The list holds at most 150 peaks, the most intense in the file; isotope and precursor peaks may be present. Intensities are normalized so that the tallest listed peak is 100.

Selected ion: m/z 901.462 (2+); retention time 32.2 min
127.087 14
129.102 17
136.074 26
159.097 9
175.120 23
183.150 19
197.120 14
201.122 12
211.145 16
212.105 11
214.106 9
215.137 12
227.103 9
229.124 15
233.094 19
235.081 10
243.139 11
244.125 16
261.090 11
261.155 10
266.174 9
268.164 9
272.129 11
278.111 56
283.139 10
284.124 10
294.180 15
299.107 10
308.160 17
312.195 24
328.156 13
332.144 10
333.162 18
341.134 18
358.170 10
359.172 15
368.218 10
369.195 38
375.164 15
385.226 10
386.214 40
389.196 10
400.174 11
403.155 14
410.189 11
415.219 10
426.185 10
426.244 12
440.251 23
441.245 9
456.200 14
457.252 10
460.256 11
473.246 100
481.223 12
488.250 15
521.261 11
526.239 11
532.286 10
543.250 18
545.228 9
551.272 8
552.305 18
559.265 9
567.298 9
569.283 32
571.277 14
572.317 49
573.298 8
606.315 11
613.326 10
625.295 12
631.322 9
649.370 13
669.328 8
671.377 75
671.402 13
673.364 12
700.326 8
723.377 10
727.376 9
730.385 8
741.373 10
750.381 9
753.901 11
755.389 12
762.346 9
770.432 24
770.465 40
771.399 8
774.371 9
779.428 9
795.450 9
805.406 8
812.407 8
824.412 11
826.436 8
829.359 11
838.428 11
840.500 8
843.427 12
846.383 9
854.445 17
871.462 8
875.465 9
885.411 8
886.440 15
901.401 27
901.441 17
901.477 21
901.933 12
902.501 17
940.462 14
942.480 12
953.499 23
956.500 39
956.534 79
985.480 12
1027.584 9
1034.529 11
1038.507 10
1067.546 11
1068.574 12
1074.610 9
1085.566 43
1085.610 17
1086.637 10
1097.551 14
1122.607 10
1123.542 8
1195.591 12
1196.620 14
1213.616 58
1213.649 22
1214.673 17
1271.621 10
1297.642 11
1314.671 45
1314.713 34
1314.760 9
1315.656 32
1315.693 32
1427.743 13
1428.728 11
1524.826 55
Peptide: YNPLTQEWVVVSPNR
Certainty: 0.99
Calculated mass: 1800.9159 Da
Explained intensity: 39%
Bonds covered: 12 of 14
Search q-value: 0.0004
Measured neutral mass: 1800.909 Da
Order not shown by the fragments: Y1-N2, P13-N14
Annotation: 473.246 [y4]; 956.534 [y8]; 671.377 [y6]; 1213.616 [y10]; 278.111 [b2]; 1524.826 [y13]; 572.317 [y5]; 1314.671 [y11]; 1085.566 [y9]; 386.214 [y3]; 770.465 [y7]; 369.195 [y3-NH3]; 136.074 [immonium Y]; 440.251 [internal PLTQ]; 175.120 [y1]; 183.150 [internal PL-CO]; 211.145 [internal PL]; 375.164 [b3]; 488.250 [b4]; 571.277 [b5-H2O]; 1196.620 [y10-NH3]; 1427.743 [y12]; 215.137 [internal LT]; 460.256 [a4]; 1067.546 [y9-H2O]; 261.090 [b2-NH3]; 272.129 [y2-NH3]; 753.901 [y13-H2O^2]; 829.359 [b7-NH3]; 1297.642 [y11-NH3]; 846.383 [b7]; 700.326 [b6-NH3]

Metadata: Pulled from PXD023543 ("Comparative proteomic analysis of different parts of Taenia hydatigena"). Source species: Taenia hydatigena. Enzymatic digestion was performed using trypsin. Instrument | TripleTOF 5600.